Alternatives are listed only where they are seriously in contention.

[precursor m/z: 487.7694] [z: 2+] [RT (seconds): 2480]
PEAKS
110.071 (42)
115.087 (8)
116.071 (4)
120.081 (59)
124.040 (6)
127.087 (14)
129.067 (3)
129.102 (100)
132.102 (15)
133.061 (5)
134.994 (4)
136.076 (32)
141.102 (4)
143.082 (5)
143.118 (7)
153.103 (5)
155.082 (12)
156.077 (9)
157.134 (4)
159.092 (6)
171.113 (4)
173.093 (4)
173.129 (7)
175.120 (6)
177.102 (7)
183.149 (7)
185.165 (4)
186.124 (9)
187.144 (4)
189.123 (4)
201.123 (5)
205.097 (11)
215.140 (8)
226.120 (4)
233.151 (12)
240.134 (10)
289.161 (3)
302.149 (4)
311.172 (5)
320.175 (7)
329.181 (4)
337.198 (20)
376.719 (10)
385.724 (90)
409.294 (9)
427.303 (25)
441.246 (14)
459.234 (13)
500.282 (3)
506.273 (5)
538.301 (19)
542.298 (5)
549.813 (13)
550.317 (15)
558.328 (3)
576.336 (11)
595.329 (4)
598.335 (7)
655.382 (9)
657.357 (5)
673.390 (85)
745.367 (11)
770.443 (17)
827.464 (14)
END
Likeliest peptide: FGPPGTGKTL - 0.99
Mods: none | Theoretical neutral mass: 973.5233 Da | Precursor mass error: +1.0 ppm | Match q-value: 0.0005 | Observed mass: 973.524 Da | Stretches of unproven order: G5-K8
Peaks accounted for: [(132.102, "y1"), (233.151, "y2"), (576.336, "y6"), (673.390, "y7"), (337.198, "y7++"), (770.443, "y8"), (385.724, "y8++"), (827.464, "y9"), (205.097, "b2"), (302.149, "b3"), (215.140, "y2-H2O"), (558.328, "y6-H2O"), (655.382, "y7-H2O"), (376.719, "y8-H2O++"), (177.102, "a2"), (127.087, "internal-GP-CO"), (155.082, "internal-GP"), (186.124, "internal-GK"), (441.246, "internal-PGTGK"), (538.301, "internal-PPGTGK"), (542.298, "internal-PGTGKT"), (120.081, "Imm-F")]

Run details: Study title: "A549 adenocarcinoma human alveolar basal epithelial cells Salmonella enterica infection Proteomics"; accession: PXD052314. Species listed for the study: Escherichia coli and Homo sapiens. Experimental condition: strain: A549; material: cells. Digestion: none; peptides measured without protease treatment. Acquisition details: instrument Orbitrap Exploris 480, fragmentation HCD.